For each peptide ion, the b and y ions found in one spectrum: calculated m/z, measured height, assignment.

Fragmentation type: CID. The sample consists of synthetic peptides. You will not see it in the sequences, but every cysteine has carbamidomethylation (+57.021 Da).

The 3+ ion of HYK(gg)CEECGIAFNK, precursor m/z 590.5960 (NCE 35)
mass 240.134 | intensity 0.06 | id y4 2+
mass 261.156 | intensity 0.16 | id y2
mass 272.137 | intensity 0.10 | id b3 2+
mass 296.676 | intensity 0.04 | id y5 2+
mass 301.130 | intensity 0.16 | id b2
mass 325.187 | intensity 0.02 | id y6 2+
mass 352.153 | intensity 0.06 | id b4 2+
mass 405.202 | intensity 0.22 | id y7 2+
mass 408.224 | intensity 0.45 | id y3
mass 416.674 | intensity 0.15 | id b5 2+
mass 469.724 | intensity 0.11 | id y8 2+
mass 479.261 | intensity 0.95 | id y4
mass 481.195 | intensity 0.70 | id b6 2+
mass 534.245 | intensity 0.11 | id y9 2+
mass 543.267 | intensity 0.22 | id b3
mass 561.211 | intensity 0.82 | id b7 2+
mass 614.260 | intensity 0.08 | id y10 2+
mass 646.263 | intensity 0.38 | id b9 2+
mass 649.367 | intensity 1.00 | id y6
mass 681.782 | intensity 0.33 | id b10 2+
mass 703.298 | intensity 0.15 | id b4
mass 735.329 | intensity 0.24 | id y11 2+
mass 755.316 | intensity 0.16 | id b11 2+
mass 809.397 | intensity 0.77 | id y7
mass 812.338 | intensity 0.17 | id b12 2+
mass 816.861 | intensity 0.33 | id y12 2+
mass 832.341 | intensity 0.18 | id b5
mass 938.440 | intensity 0.20 | id y8
mass 961.383 | intensity 0.20 | id b6
mass 1067.483 | intensity 0.04 | id y9
mass 1178.435 | intensity 0.02 | id b8
mass 1227.513 | intensity 0.02 | id y10

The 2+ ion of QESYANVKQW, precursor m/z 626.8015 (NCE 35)
mass 205.097 | intensity 0.18 | id y1
mass 258.108 | intensity 0.11 | id b2
mass 333.156 | intensity 0.24 | id y2
mass 345.140 | intensity 0.04 | id b3
mass 454.735 | intensity 0.05 | id y7 2+
mass 460.727 | intensity 0.02 | id b8 2+
mass 461.251 | intensity 1.00 | id y3
mass 498.251 | intensity 0.08 | id y8 2+
mass 508.204 | intensity 0.05 | id b4
mass 524.757 | intensity 0.12 | id b9 2+
mass 560.319 | intensity 0.31 | id y4
mass 562.772 | intensity 0.07 | id y9 2+
mass 579.241 | intensity 0.04 | id b5
mass 674.362 | intensity 0.43 | id y5
mass 693.284 | intensity 0.03 | id b6
mass 745.399 | intensity 0.40 | id y6
mass 792.352 | intensity 0.14 | id b7
mass 908.462 | intensity 0.10 | id y7
mass 920.447 | intensity 0.20 | id b8
mass 995.495 | intensity 0.27 | id y8
mass 1048.506 | intensity 0.09 | id b9
mass 1124.537 | intensity 0.01 | id y9

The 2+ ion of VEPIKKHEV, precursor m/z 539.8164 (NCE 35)
mass 229.118 | intensity 0.06 | id b2
mass 384.188 | intensity 0.04 | id y3
mass 416.756 | intensity 0.05 | id b7 2+
mass 425.761 | intensity 1.00 | id y7 2+
mass 481.277 | intensity 0.08 | id b8 2+
mass 490.282 | intensity 0.08 | id y8 2+
mass 512.283 | intensity 0.02 | id y4
mass 640.378 | intensity 0.03 | id y5
mass 695.445 | intensity 0.03 | id b6
mass 850.515 | intensity 0.15 | id y7

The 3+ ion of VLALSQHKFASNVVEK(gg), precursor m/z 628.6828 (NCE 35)
mass 213.160 | intensity 0.17 | id b2
mass 261.156 | intensity 0.32 | id y1
mass 284.197 | intensity 0.13 | id b3
mass 390.198 | intensity 0.15 | id y2
mass 397.281 | intensity 0.06 | id b4
mass 439.266 | intensity 0.07 | id b8 2+
mass 484.313 | intensity 0.02 | id b5
mass 489.267 | intensity 0.17 | id y3
mass 504.261 | intensity 0.02 | id y8 2+
mass 512.801 | intensity 0.07 | id b9 2+
mass 548.319 | intensity 0.09 | id b10 2+
mass 568.309 | intensity 0.04 | id y9 2+
mass 588.335 | intensity 0.05 | id y4
mass 591.835 | intensity 0.04 | id b11 2+
mass 612.372 | intensity 0.09 | id b6
mass 636.838 | intensity 0.02 | id y10 2+
mass 648.857 | intensity 0.06 | id b12 2+
mass 698.391 | intensity 0.33 | id b13 2+
mass 700.868 | intensity 0.07 | id y11 2+
mass 702.378 | intensity 0.04 | id y5
mass 744.384 | intensity 0.33 | id y12 2+
mass 747.925 | intensity 0.62 | id b14 2+
mass 749.430 | intensity 0.14 | id b7
mass 789.410 | intensity 0.10 | id y6
mass 800.926 | intensity 0.31 | id y13 2+
mass 812.446 | intensity 0.54 | id b15 2+
mass 836.444 | intensity 1.00 | id y14 2+
mass 860.447 | intensity 0.05 | id y7
mass 877.525 | intensity 0.04 | id b8
mass 892.986 | intensity 0.08 | id y15 2+
mass 1007.516 | intensity 0.04 | id y8
mass 1024.594 | intensity 0.02 | id b9
mass 1095.631 | intensity 0.02 | id b10

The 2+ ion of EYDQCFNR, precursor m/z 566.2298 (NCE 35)
mass 175.119 | intensity 0.09 | id y1
mass 289.162 | intensity 0.52 | id y2
mass 293.113 | intensity 0.04 | id b2
mass 362.663 | intensity 0.16 | id y5 2+
mass 408.140 | intensity 0.03 | id b3
mass 420.177 | intensity 0.32 | id y6 2+
mass 436.230 | intensity 0.68 | id y3
mass 501.709 | intensity 0.05 | id y7 2+
mass 536.199 | intensity 0.05 | id b4
mass 596.261 | intensity 1.00 | id y4
mass 696.229 | intensity 0.03 | id b5
mass 724.320 | intensity 0.15 | id y5
mass 839.346 | intensity 0.29 | id y6
mass 843.298 | intensity 0.03 | id b6
mass 957.341 | intensity 0.02 | id b7

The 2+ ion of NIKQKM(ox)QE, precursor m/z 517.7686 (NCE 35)
mass 228.134 | intensity 0.29 | id b2
mass 242.648 | intensity 0.09 | id b4 2+
mass 276.119 | intensity 0.16 | id y2
mass 340.158 | intensity 0.03 | id y5 2+
mass 356.229 | intensity 0.09 | id b3
mass 380.213 | intensity 0.03 | id b6 2+
mass 404.205 | intensity 0.91 | id y6 2+
mass 423.154 | intensity 0.25 | id y3
mass 444.242 | intensity 0.31 | id b7 2+
mass 460.747 | intensity 0.62 | id y7 2+
mass 484.288 | intensity 0.16 | id b4
mass 551.249 | intensity 0.18 | id y4
mass 612.383 | intensity 0.20 | id b5
mass 679.308 | intensity 0.47 | id y5
mass 759.418 | intensity 0.15 | id b6
mass 807.403 | intensity 1.00 | id y6
mass 887.477 | intensity 0.20 | id b7
mass 920.487 | intensity 0.02 | id y7

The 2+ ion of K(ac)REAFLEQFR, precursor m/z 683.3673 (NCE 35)
mass 322.187 | intensity 0.05 | id y2
mass 327.214 | intensity 0.09 | id b2
mass 394.227 | intensity 0.03 | id b6 2+
mass 450.246 | intensity 0.50 | id y3
mass 456.257 | intensity 0.08 | id b3
mass 458.748 | intensity 0.05 | id b7 2+
mass 522.777 | intensity 0.02 | id b8 2+
mass 527.294 | intensity 0.07 | id b4
mass 579.289 | intensity 0.16 | id y4
mass 596.311 | intensity 0.02 | id b9 2+
mass 598.315 | intensity 0.05 | id y9 2+
mass 674.362 | intensity 1.00 | id b5
mass 692.373 | intensity 0.17 | id y5
mass 787.446 | intensity 0.32 | id b6
mass 839.441 | intensity 0.26 | id y6
mass 910.478 | intensity 0.41 | id y7
mass 916.489 | intensity 0.86 | id b7
mass 1039.521 | intensity 0.47 | id y8
mass 1044.547 | intensity 0.35 | id b8
mass 1191.616 | intensity 0.25 | id b9

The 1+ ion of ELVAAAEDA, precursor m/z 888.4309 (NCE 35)
mass 342.202 | intensity 0.02 | id b3
mass 413.239 | intensity 0.03 | id b4
mass 476.199 | intensity 0.06 | id y5
mass 484.277 | intensity 0.12 | id b5
mass 547.236 | intensity 0.09 | id y6
mass 555.314 | intensity 0.19 | id b6
mass 646.304 | intensity 0.04 | id y7
mass 684.356 | intensity 0.45 | id b7
mass 799.383 | intensity 1.00 | id b8